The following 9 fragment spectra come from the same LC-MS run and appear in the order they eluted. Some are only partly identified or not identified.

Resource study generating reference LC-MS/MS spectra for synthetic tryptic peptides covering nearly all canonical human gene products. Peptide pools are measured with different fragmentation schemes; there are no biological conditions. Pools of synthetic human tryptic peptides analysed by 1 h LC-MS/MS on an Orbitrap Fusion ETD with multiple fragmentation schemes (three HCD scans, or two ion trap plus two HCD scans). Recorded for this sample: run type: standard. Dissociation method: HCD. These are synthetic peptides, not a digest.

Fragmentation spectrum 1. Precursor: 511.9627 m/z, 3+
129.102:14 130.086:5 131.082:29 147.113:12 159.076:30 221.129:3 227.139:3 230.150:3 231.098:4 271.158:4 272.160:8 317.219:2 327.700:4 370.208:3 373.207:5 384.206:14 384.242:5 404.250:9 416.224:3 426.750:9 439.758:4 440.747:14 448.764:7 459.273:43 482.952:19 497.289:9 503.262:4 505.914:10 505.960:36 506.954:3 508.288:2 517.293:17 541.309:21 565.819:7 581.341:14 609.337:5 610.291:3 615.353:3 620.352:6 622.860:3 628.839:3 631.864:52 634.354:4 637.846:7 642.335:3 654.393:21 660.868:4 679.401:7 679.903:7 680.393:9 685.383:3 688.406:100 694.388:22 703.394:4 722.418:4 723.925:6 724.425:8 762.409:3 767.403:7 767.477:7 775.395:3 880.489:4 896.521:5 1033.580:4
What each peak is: 129.102 y1-H2O+; 130.086 y1-NH3+; 131.082 a2+; 147.113 y1+; 159.076 b2+; 230.150 int(TK); 271.158 y5++; 272.160 b3+; 317.219 y3+; 327.700 y6++; 373.207 b4+; 384.206 b7++; 384.242 y7++; 404.250 y4+; 439.758 y8-H2O++; 440.747 b8++; 448.764 y8++; 459.273 y12+++; 482.952 y13+++; 497.289 b9++; 505.960 p-H2O+++; 508.288 y9-H2O++; 517.293 y9++; 541.309 y5+; 565.819 b10++; 581.341 y10++; 609.337 b11++; 620.352 b6-H2O+; 622.860 y11-H2O++; 628.839 b12-H2O++; 631.864 y11++; 637.846 b12++; 654.393 y6+; 679.401 y12-H2O++; 679.903 y12-H2O++ isotope; 685.383 b13-H2O++; 688.406 y12++; 694.388 b13++; 723.925 y13++; 724.425 y13++ isotope; 767.403 b7+; 767.477 y7+; 880.489 b8+; 896.521 y8+; 1033.580 y9+
Likeliest peptide: SALTKHEIIHSGIK
How sure: 99%
Alternative assignments: -
Molecular formula: C68H116N20O20
Backbone bonds with an ion: 13 of 13

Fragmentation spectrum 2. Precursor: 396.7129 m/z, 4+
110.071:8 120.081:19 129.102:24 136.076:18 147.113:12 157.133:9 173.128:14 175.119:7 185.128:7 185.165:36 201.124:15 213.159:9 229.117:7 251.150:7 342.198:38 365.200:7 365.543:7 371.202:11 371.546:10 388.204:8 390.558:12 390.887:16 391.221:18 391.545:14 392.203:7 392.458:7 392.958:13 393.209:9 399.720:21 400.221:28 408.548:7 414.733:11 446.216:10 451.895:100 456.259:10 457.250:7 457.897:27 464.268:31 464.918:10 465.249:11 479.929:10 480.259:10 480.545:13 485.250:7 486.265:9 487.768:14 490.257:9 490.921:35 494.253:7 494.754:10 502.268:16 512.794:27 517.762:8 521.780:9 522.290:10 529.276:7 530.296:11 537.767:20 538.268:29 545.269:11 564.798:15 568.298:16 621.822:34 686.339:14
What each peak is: 110.071 imm(H); 129.102 y1-H2O+; 147.113 y1+; 185.165 a2+; 213.159 b2+; 342.198 b3+; 392.203 p-H2O++++; 392.458 p-NH3++++; 457.897 y12+++; 490.921 y13+++; 529.276 y9++; 564.798 y10++; 621.822 y11++; 686.339 y12++
Likeliest peptide: LVENAVRTC(+57.02)HLSGK
How sure: 90%
Alternative assignments: -
Molecular formula: C66H114N22O21S
Backbone bonds with an ion: 6 of 13

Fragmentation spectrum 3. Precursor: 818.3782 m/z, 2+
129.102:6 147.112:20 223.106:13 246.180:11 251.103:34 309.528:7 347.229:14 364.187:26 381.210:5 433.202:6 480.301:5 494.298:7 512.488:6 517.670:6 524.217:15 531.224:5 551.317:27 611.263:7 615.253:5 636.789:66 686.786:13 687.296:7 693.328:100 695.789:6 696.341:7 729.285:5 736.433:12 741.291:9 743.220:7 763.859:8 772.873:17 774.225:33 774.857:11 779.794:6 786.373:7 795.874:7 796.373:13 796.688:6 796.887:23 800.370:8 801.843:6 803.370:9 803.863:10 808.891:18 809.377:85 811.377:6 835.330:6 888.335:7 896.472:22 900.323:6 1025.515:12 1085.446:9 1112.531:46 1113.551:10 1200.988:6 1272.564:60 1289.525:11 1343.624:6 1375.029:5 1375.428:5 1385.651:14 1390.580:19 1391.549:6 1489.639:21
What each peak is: 129.102 y1-H2O+; 147.112 y1+; 223.106 a2+; 246.180 y2+; 251.103 b2+; 347.229 y3+; 364.187 b3+; 494.298 y4+; 524.217 b4+; 551.317 y5+; 636.789 y11++; 686.786 b12-H2O++; 693.328 y12++; 695.789 b12++; 736.433 y7+; 774.857 y13++; 809.377 p-H2O++; 896.472 y8+; 900.323 b7+; 1025.515 y9+; 1085.446 b9+; 1112.531 y10+; 1272.564 y11+; 1289.525 b11+; 1385.651 y12+; 1390.580 b12+; 1489.639 b13+
Likeliest peptide: SYIC(+57.02)SEC(+57.02)GKGFTVK
How sure: 99%
Alternative assignments: -
Molecular formula: C70H110N18O23S2
Backbone bonds with an ion: 12 of 13

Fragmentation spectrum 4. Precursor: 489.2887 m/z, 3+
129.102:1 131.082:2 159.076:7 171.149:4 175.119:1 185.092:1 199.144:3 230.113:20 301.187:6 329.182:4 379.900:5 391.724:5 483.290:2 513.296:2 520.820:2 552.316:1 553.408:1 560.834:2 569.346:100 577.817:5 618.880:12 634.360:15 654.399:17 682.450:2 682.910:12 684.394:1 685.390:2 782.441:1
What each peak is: 131.082 a2+; 159.076 b2+; 175.119 y1+; 230.113 b3+; 301.187 a4+; 329.182 b4+; 483.290 p-H2O+++; 520.820 y9++; 552.316 b11-H2O++; 560.834 y10-NH3++; 569.346 y10++; 618.880 y11++; 654.399 y12++; 682.910 y13++
Likeliest peptide: TGAVPALIRQNGIR
How sure: 90%
Alternative assignments: -
Molecular formula: C63H112N22O18
Backbone bonds with an ion: 6 of 13

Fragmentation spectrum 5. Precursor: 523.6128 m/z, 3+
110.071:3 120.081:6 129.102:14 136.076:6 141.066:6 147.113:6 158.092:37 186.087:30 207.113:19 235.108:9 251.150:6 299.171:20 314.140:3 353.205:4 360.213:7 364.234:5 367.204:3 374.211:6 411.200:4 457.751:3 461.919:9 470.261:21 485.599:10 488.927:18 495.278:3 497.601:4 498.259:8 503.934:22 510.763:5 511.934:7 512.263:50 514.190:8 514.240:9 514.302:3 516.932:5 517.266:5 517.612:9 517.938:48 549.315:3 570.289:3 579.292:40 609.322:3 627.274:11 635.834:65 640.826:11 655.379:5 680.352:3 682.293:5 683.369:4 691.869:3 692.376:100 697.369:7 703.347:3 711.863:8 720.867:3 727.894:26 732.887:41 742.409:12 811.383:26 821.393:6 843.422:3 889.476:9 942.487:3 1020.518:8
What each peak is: 110.071 imm(H); 120.081 imm(F); 129.102 y1-H2O+; 147.113 y1+; 158.092 a2+; 186.087 b2+; 207.113 int(FS-CO); 235.108 int(FS); 251.150 int(LH); 299.171 b3+; 364.234 int(LLH); 461.919 y12+++; 470.261 y4+; 485.599 y13+++; 495.278 int(LLHM); 510.763 y9++; 517.612 p-H2O+++; 517.938 p-NH3+++; 549.315 b5+; 570.289 y10-H2O++; 579.292 y10++; 635.834 y11++; 655.379 y6+; 680.352 b6+; 683.369 y12-H2O++; 692.376 y12++; 703.347 b13-NH3++; 711.863 b13++; 727.894 y13++; 742.409 y7+; 889.476 y8+; 1020.518 y9+
Likeliest peptide: NALLHMFSGKPPEK
How sure: 99%
Alternative assignments: -
Molecular formula: C71H113N19O19S
Backbone bonds with an ion: 10 of 13

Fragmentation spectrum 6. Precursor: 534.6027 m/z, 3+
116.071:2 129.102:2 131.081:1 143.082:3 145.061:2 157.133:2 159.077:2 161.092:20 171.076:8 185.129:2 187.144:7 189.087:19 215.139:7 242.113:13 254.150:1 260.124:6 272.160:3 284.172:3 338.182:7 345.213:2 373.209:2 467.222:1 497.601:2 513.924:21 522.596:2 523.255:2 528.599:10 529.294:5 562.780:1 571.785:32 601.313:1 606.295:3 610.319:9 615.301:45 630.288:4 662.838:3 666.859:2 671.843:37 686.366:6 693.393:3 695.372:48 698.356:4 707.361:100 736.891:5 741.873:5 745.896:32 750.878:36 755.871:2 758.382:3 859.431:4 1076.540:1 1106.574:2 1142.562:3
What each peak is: 131.081 int(SA-CO); 157.133 int(AL-CO); 159.077 int(SA); 161.092 a2+; 171.076 b2-H2O+; 185.129 int(AL); 189.087 b2+; 242.113 b3-H2O+; 254.150 int(SAL-H2O); 260.124 b3+; 272.160 int(SAL); 338.182 y2+; 345.213 a4+; 373.209 b4+; 467.222 y3+; 523.255 y7++; 528.599 p-H2O+++; 562.780 y8-H2O++; 571.785 y8++; 606.295 y9-H2O++; 615.301 y9++; 630.288 y4+; 662.838 y10-H2O++; 671.843 y10++; 698.356 y11-H2O++; 707.361 y11++; 741.873 y12-H2O++; 750.878 y12++; 758.382 y5+; 859.431 y6+; 1142.562 y8+
Likeliest peptide: TSALSPWTKYEYR
How sure: 99%
Alternative assignments: -
Molecular formula: C74H108N18O22
Backbone bonds with an ion: 11 of 12

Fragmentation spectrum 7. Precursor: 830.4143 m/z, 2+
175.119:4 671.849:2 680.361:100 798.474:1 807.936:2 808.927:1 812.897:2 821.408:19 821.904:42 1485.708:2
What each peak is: 175.119 y1+; 671.849 y11-NH3++; 680.361 y11++; 821.408 p-H2O++; 821.904 p-NH3++; 1485.708 b13+
Likeliest peptide: QGDPGIFAWEIRDR
How sure: 60%
Alternative assignments: -

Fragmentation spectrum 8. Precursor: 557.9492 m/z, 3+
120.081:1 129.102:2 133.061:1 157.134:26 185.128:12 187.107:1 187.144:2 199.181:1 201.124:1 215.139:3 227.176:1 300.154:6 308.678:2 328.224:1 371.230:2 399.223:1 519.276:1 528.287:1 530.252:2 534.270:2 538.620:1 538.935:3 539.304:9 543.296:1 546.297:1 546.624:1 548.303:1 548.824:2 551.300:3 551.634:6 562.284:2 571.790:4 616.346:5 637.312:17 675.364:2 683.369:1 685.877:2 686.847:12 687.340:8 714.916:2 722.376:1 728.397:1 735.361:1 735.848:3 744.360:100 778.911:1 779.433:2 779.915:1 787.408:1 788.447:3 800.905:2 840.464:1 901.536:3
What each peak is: 120.081 imm(F); 129.102 y1-H2O+; 157.134 a2+; 185.128 b2+; 300.154 b3+; 371.230 a4+; 399.223 b4+; 534.270 y13+++; 571.790 y9++; 637.312 y10++; 686.847 y11++; 735.361 y12-H2O++; 735.848 y12-NH3++; 744.360 y12++; 800.905 y13++; 840.464 y6+
Likeliest peptide: AIDVMNGMFLNYRK
How sure: 90%
Alternative assignments: -
Molecular formula: C74H118N20O20S2
Backbone bonds with an ion: 6 of 13

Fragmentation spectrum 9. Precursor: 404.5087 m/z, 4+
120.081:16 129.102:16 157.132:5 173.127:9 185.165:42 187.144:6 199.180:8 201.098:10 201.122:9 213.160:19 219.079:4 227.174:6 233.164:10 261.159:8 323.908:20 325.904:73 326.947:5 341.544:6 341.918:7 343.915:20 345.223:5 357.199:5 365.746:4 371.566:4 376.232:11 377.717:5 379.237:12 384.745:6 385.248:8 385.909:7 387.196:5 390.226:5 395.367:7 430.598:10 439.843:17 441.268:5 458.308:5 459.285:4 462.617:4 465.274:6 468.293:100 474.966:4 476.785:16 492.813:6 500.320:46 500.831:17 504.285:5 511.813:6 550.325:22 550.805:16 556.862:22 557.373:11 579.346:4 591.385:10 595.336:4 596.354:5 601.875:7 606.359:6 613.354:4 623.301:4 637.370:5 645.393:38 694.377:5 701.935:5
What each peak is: 185.165 a2+; 213.160 b2+; 345.223 y3+; 430.598 y11+++; 458.308 y4+; 468.293 y12+++; 601.875 y10++; 645.393 y11++; 701.935 y12++
Likeliest peptide: LVISIRLPQHLGLR
How sure: 90%
Alternative assignments: -
Molecular formula: C74H131N23O17
Backbone bonds with an ion: 5 of 13